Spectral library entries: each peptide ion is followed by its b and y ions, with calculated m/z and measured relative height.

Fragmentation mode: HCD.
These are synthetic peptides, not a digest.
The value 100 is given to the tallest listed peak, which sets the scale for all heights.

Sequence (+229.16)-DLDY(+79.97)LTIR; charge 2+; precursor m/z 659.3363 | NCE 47
175.119 90 = y1
288.203 19 = y2
345.197 52 = b1
389.251 8 = y3
458.281 16 = b2
502.335 5 = y4
573.308 100 = b3
745.364 12 = y5
816.338 29 = b4
860.391 3 = y6
929.422 6 = b5
973.475 7 = y7
1143.554 1 = b7

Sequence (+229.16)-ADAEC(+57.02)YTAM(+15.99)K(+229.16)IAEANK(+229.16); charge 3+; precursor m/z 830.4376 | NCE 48
301.207 26 = b1
376.276 35 = y1
416.234 100 = b2
487.271 32 = b3
490.319 16 = y2
561.356 22 = y3
616.314 47 = b4
690.398 7 = y4
761.435 15 = y5
776.345 28 = b5
874.520 6 = y6
939.408 10 = b6
1040.456 7 = b7
1111.493 4 = b8

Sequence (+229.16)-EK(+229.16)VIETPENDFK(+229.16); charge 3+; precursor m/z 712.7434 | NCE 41
358.739 42 = b2^2+
376.276 52 = y1
408.273 72 = b3^2+
464.815 57 = b4^2+
489.758 3 = y6^2+
523.344 100 = y2
529.337 83 = b5^2+
579.860 23 = b6^2+
628.387 3 = b7^2+
638.371 24 = y3
692.908 5 = b8^2+
716.471 30 = b2
749.930 2 = b9^2+
752.414 33 = y4
807.443 7 = b10^2+
815.539 25 = b3
880.977 1 = b11^2+
881.457 17 = y5
889.509 2 = y11^2+
928.623 16 = b4
978.509 36 = y6
1057.666 20 = b5
1079.557 7 = y7
1158.714 7 = b6
1208.600 5 = y8
1321.684 2 = y9
1420.752 1 = y10

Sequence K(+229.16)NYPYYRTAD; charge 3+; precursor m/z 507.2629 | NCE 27
134.045 3 = y1
236.658 1 = b2^2+
318.189 3 = b3^2+
366.716 1 = b4^2+
443.209 46 = y7^2+
462.231 3 = y4
472.308 100 = b2
524.740 4 = y8^2+
625.294 20 = y5
635.371 36 = b3
693.872 2 = b9^2+
788.357 24 = y6
885.410 44 = y7

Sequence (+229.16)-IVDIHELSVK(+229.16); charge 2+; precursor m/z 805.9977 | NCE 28
343.254 43 = b1
376.276 43 = y1
442.323 31 = b2
475.344 18 = y2
557.350 100 = b3
562.376 25 = y3
634.874 10 = y9^2+
670.434 38 = b4
675.460 34 = y4
804.503 29 = y5
936.535 26 = b6
941.562 40 = y6
1049.619 17 = b7
1054.646 52 = y7
1169.673 20 = y8
1235.720 8 = b9
1268.741 24 = y9

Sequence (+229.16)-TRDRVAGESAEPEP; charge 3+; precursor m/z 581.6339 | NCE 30
116.071 40 = y1
342.166 8 = y3
557.812 3 = b8^2+
602.346 1 = b3
636.847 8 = b10^2+
701.368 85 = b11^2+
749.894 5 = b12^2+
814.416 100 = b13^2+

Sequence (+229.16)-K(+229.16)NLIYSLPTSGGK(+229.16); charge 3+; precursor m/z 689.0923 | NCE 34
294.218 1 = b1^2+
351.239 5 = b2^2+
376.276 4 = y1
388.229 25 = y6^2+
407.781 24 = b3^2+
433.297 6 = y2
444.771 3 = y7^2+
464.323 37 = b4^2+
490.319 14 = y3
545.855 41 = b5^2+
577.351 27 = y4
587.428 1 = b1
589.371 100 = b6^2+
645.913 37 = b7^2+
678.398 19 = y5
694.439 1 = b8^2+
701.471 1 = b2
744.963 2 = b9^2+
775.451 75 = y6
814.555 3 = b3
888.535 4 = y7
927.639 4 = b4
975.567 5 = y8
1090.703 3 = b5
1138.631 4 = y9
1177.734 4 = b6
1290.819 3 = b7

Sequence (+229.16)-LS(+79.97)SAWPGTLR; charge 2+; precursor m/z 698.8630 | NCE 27
175.119 27 = y1
288.203 5 = y2
343.254 22 = b1
389.251 2 = y3
446.272 3 = y4
510.253 30 = b2
543.325 100 = y5
597.285 7 = b3
668.322 28 = b4
729.404 34 = y6
800.441 13 = y7
854.401 52 = b5
887.473 50 = y8
1054.472 5 = y9
1222.607 3 = b9

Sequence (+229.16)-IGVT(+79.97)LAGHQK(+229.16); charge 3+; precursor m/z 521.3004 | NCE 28
252.671 2 = y2^2+
321.200 66 = y3^2+
343.254 5 = b1
349.711 60 = y4^2+
376.276 59 = y1
385.230 25 = y5^2+
400.276 4 = b2
441.772 30 = y6^2+
499.344 7 = b3
504.334 100 = y2
529.784 10 = b8^2+
593.813 6 = b9^2+
610.323 3 = y9^2+
641.393 7 = y3
680.358 2 = b4
698.415 11 = y4
769.452 5 = y5
793.442 2 = b5
864.479 5 = b6
921.501 4 = b7

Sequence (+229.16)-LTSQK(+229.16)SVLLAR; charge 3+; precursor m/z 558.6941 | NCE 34
175.119 82 = y1
343.254 18 = b1
508.829 18 = b5^2+
552.345 36 = b6^2+
572.374 9 = y8^2+
601.879 64 = b7^2+
615.890 18 = y9^2+
658.425 100 = y6
666.414 55 = y10^2+
714.963 55 = b9^2+
750.482 55 = b10^2+

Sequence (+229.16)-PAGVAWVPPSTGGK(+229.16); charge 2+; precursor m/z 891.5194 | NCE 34
376.276 5 = y1
398.260 7 = b2
433.297 3 = y2
436.756 5 = y7^2+
455.282 10 = b3
490.319 6 = y3
554.350 17 = b4
591.366 4 = y4
625.387 25 = b5
678.398 5 = y5
775.451 10 = y6
811.466 37 = b6
872.504 100 = y7
910.535 47 = b7
971.572 9 = y8
1157.652 4 = y9
1228.689 4 = y10

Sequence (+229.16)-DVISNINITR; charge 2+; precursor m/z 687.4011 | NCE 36
175.119 40 = y1
276.167 8 = y2
345.197 67 = b1
389.251 5 = y3
444.266 46 = b2
503.294 9 = y4
557.350 41 = b3
616.378 12 = y5
644.382 26 = b4
730.421 20 = y6
758.425 100 = b5
817.453 46 = y7
871.509 40 = b6
930.537 47 = y8
985.552 64 = b7
1029.605 79 = y9
1098.636 12 = b8
1199.683 17 = b9

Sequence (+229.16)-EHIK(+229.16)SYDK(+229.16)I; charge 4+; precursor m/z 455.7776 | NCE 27
132.102 26 = y1
248.639 26 = b2^2+
305.182 15 = b3^2+
322.876 82 = b4^3+
351.887 49 = b5^3+
359.213 10 = b1
444.583 98 = b7^3+
483.810 20 = b4^2+
489.360 54 = y2
496.272 100 = b2
527.326 16 = b5^2+
563.669 33 = b8^3+
604.387 71 = y3
606.374 97 = y6^2+
662.916 21 = y7^2+
767.450 22 = y4
854.482 27 = y5